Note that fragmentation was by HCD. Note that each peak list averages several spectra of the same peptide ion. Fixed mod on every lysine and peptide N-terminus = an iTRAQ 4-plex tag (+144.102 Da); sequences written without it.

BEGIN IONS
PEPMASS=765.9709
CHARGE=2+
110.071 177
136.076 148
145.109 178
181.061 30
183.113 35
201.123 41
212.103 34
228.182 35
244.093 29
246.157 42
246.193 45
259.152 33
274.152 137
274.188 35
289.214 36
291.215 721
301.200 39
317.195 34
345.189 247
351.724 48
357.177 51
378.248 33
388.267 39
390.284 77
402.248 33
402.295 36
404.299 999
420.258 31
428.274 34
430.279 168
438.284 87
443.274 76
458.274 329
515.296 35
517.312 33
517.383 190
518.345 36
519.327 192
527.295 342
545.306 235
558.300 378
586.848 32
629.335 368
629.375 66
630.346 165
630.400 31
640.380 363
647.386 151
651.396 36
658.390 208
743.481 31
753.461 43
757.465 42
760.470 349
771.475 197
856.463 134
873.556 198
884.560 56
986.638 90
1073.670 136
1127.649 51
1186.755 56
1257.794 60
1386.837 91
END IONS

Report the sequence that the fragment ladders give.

Converting the precursor at m/z 765.9709 (2+) to neutral mass gives 1529.927 Da.

From a start of water plus a proton (19.018), the y ions read from the C-terminal end:
y1 291.215: +272.197 = K(+144.10)
y2 404.299: +113.084 = L/I
y3 519.327: +115.028 = D
y4 647.386: +128.059 = Q
y5 760.470: +113.084 = L/I
y6 873.556: +113.086 = L/I
y7 986.638: +113.082 = L/I
y8 1073.670: +87.032 = S
y9 1186.755: +113.085 = L/I
y10 1257.794: +71.039 = A
From the last y ion up to MH+: 273.14 = E with the terminal +144.10

b series | from N-terminus | start H+ (1.007):
b1 274.152: +273.145 = E with the terminal +144.10
b2 345.189: +71.037 = A
b3 458.274: +113.085 = L/I
b4 545.306: +87.032 = S
b5 658.390: +113.084 = L/I
b6 771.475: +113.085 = L/I
b7 884.560: +113.085 = L/I
b9 1127.649: +243.089 = a mass that would fit D + Q, or E + N, or G + W
From: last b ion; to: whole peptide (MH+ - H2O); difference: 385.27 = a mass that would fit K(+144.10) + L/I

The spectrum matches EALSLILQDLK, whose calculated mass is 1529.927 Da. Caveat: nothing in these steps tells L from I.

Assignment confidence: firm, 99%
Annotation:
145.109,tag ion
183.113,int LS-H2O
201.123,int LS
244.093,int QD
246.157,a1
274.152,b1
274.188,y1-NH3
291.215,y1
317.195,a2
345.189,b2
357.177,int LQD
404.299,y2
428.274,y6-H2O++
430.279,a3
458.274,b3
517.312,a4
519.327,y3
527.295,b4-H2O
545.306,b4
629.375,y4-H2O
630.400,a5
640.380,b5-H2O
647.386,y4
658.390,b5
743.481,a6
753.461,b6-H2O
757.465,precursor-NH3++
760.470,y5
771.475,b6
873.556,y6
884.560,b7
986.638,y7
1073.670,y8
1127.649,b9
1186.755,y9
1257.794,y10